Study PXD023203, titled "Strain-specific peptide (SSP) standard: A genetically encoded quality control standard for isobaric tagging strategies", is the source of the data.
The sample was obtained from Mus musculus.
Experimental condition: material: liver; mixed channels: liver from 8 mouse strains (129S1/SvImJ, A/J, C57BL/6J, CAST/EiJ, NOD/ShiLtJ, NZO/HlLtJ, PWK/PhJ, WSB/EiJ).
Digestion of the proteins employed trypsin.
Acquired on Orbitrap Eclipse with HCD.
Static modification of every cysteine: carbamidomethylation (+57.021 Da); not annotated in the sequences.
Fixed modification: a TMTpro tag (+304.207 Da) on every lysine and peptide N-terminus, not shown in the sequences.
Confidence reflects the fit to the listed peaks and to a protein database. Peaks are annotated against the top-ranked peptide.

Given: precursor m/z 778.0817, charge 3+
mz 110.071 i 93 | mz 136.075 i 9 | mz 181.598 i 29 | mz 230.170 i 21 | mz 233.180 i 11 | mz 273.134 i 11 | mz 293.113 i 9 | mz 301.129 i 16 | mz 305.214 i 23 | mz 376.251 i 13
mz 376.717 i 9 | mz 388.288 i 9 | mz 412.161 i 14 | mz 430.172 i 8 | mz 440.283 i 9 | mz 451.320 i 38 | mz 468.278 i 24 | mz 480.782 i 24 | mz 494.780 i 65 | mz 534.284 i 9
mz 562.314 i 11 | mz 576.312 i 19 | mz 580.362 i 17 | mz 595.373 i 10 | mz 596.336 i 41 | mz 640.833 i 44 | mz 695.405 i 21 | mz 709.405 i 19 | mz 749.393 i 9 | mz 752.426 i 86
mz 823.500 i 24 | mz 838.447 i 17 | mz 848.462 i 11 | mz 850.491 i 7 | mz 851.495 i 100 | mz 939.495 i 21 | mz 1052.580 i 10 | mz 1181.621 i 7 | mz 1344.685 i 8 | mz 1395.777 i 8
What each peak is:
H immonium	110.071
Y immonium	136.075
internal HY-CO	273.134
internal YE	293.113
internal HY	301.129
tag ion	305.214
internal HYE-H2O	412.161
internal HYE	430.172
a1	440.283
y1	451.320
b1	468.278
b6 2+	494.780
b7 2+	576.312
y2	580.362
b2	596.336
b8 2+	640.833
b3	695.405
y3	709.405
b4	752.426
a5	823.500
y4	838.447
b5	851.495
y5	939.495
y6	1052.580
y7	1181.621
y8	1344.685
Putative IDs:
1) YQVGVHYELTEEEK (99%)
Modifications: only the fixed ones; Molecular formula: C93[13C]14H164N20[15N]4O33; Precursor mass error: -0.5 ppm; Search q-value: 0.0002; Organism: Mus musculus